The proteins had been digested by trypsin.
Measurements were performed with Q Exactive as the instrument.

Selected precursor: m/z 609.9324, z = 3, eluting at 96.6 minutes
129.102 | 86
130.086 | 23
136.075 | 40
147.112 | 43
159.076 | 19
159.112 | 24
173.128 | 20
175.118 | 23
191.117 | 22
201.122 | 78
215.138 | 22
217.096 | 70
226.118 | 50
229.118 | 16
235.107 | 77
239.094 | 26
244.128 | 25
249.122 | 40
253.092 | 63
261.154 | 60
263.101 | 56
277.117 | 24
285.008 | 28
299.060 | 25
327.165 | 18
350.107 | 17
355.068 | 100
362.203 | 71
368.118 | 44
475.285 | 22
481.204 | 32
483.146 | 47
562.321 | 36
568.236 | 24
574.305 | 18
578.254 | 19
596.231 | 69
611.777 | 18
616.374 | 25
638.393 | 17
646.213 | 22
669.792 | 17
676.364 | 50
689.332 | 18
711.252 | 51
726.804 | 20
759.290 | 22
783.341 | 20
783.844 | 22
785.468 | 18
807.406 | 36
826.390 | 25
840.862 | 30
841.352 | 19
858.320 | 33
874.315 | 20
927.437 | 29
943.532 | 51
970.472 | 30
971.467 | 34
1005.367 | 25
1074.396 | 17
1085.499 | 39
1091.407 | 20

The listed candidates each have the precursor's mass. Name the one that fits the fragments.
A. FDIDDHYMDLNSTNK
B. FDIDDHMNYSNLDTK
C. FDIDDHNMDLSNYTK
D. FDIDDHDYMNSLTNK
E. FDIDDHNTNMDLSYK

Option D, FDIDDHDYMNSLTNK. Matched b and y ions per candidate: 11 for A, 8 for B, 9 for C, 16 for D and 9 for E.

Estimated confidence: 0.99
Ions assigned: 129.10 is y1-H2O+, 130.09 is y1-NH3+, 136.08 is imm Y, 147.11 is y1+, 235.11 is a2+, 244.13 is y2-NH3+, 261.15 is y2+, 263.10 is b2+, 362.20 is y3+, 368.12 is int(DDH), 475.29 is y4+, 481.20 is int(IDDH), 483.15 is int(DDHD), 562.32 is y5+, 611.78 is y10++, 676.36 is y6+, 726.80 is y12++, 783.34 is y13++, 783.84 is y13++ isotope, 807.41 is y7+, 840.86 is y14++, 841.35 is b14++, 858.32 is b7+, 970.47 is y8+, 971.47 is y8+ isotope, 1085.50 is y9+